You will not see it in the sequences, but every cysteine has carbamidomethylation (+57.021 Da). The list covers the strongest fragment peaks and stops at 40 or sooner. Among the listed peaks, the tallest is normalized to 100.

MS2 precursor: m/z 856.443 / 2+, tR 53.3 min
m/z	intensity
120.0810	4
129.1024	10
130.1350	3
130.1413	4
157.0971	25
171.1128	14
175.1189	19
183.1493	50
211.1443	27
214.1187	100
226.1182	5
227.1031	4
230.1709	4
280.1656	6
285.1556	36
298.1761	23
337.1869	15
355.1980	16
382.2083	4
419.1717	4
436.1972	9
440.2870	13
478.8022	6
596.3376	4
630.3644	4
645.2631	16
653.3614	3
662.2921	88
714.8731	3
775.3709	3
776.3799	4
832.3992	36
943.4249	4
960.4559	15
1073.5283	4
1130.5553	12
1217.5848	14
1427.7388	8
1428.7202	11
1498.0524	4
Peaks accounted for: a1 at 129.1024, b1 at 157.0971, int GL at 171.1128, y1 at 175.1189, int PL-CO at 183.1493, int PL at 211.1443, b2 at 214.1187, int GAP at 226.1182, int PE at 227.1031, int PLS-H2O at 280.1656, b3 at 285.1556, int PLS at 298.1761, int PLSG at 355.1980, b4 at 382.2083, y3-NH3 at 419.1717, y3 at 436.1972, int PLSGLQ at 596.3376, y5-NH3 at 645.2631, y5 at 662.2921, y6 at 775.3709, y7 at 832.3992, y8-NH3 at 943.4249, y8 at 960.4559, y10 at 1130.5553, y11 at 1217.5848, y13 at 1427.7388
Best candidate: [Carbamyl]-LGAPLSGLQGLPECTR, high
PTMs: carbamylation on the N-terminus
Molecular formula: C72H122N22O24S
Calculated monoisotopic mass: 1710.8723 Da
Intensity explained: 87%
Cleavages seen: 12 of 15
Protein's organism: Homo sapiens
Stretches of unproven order: G7-L8, P12-E13, C14-T15

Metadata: Organism(s): Homo sapiens. Sample details: strain: U1810; material: lung cancer cell line cells; time: 32 h after transfection; method: TMT-10plex, HiRIEF, Q Exactive. Proteolysis was carried out with trypsin. Acquired with HCD fragmentation.